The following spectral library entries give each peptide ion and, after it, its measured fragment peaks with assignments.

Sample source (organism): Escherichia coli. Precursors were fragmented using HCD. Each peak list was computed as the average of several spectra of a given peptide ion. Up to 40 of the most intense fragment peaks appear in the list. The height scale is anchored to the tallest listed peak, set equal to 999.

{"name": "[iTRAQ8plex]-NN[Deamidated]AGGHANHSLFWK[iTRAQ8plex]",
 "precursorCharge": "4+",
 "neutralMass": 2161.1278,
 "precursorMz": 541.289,
 "mz": [110.072,139.087,143.100,145.101,145.111,147.109,149.117,153.109,158.082,159.093,161.111,163.099,163.112,165.119,166.103,172.061,175.089,175.120,201.184,203.185,205.191,219.195,221.195,223.202,243.099,259.095,305.211,314.136,323.223,384.193,419.255,422.536,428.716,451.318,521.256,534.283,624.296,636.403,637.399,767.439],
 "intensity": [999,117,152,181,100,156,99,298,112,396,100,283,167,129,455,214,102,116,570,178,207,478,131,162,473,134,203,318,208,128,155,109,100,629,185,256,116,228,235,99],
 "annotation": ["imm H","","","","","","","","","imm W","","","","","","","","","","","","","","","","","cleaved tag","","","","b1","b10+++","b6++","y1","b8++","b2","b10-H2O++","","y2","y3-NH3"]}
How sure: very likely, 85%
Also possible: [iTRAQ8plex]-N[Deamidated]NAGGHANHSLFWK[iTRAQ8plex] (long shot, 10%)